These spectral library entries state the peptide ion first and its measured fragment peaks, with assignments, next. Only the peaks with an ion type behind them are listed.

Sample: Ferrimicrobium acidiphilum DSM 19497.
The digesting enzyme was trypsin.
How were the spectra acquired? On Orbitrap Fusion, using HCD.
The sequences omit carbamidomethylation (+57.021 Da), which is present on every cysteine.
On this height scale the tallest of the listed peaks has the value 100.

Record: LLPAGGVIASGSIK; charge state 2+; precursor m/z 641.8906
129.102	3	y1-H2O
141.102	13	int. PA-CO
147.113	4	y1
159.078	3	int. AS
169.097	20	int. PA
199.180	20	a2
226.118	3	int. PAG
227.176	6	b2
283.139	8	int. PAGG
382.208	16	int. PAGGV
491.279	5	y5
495.294	5	int. PAGGVI
528.806	100	y12²⁺
562.321	14	y6
585.348	5	y13²⁺
675.404	22	y7
774.469	7	y8
831.492	9	y9
888.514	52	y10
959.553	32	y11
1056.604	38	y12
Conf.: 99%

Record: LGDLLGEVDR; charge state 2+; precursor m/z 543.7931
143.117	2	a2
171.112	7	b2
175.119	9	y1
187.071	3	int. GE
199.180	9	int. LL-CO
201.123	5	int. DL-CO
227.175	13	int. LL
229.118	3	int. DL
258.143	1	a3
273.119	2	y2-NH3
286.140	47	b3
290.145	2	y2
300.156	2	int. LGE
342.203	1	int. DLL
371.229	18	a4
372.184	2	y3-NH3
381.215	1	b4-H2O
389.215	8	y3
399.224	20	b4
413.239	5	int. LLGE
484.313	8	a5
512.311	3	b5
518.257	7	y4
557.269	1	y5-H2O
558.252	2	y5-NH3
575.279	100	y5
688.363	62	y6
801.446	16	y7
916.475	17	y8
973.495	35	y9
Conf.: 99%

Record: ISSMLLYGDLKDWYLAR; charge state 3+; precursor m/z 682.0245
173.128	17	a2
201.124	10	b2
270.146	8	b3-H2O
288.155	4	b3
306.112	7	int. SSM
332.163	6	int. SML
359.240	5	y3
419.197	14	b4
522.308	6	y4
532.278	8	b5
532.800	6	y8²⁺
618.822	8	y10²⁺
700.356	44	y11²⁺
708.386	16	y5
756.898	49	y12²⁺
813.442	42	y13²⁺
823.417	19	y6
878.963	19	y14²⁺
922.477	92	y15²⁺
951.499	8	y7
956.982	7	y16-H2O²⁺
965.993	100	y16²⁺
1064.585	7	y8
1065.581	7	y8 M+1
1236.641	29	y10
1399.702	22	y11
1400.712	23	y11 M+1
1512.782	10	y12
Conf.: 99%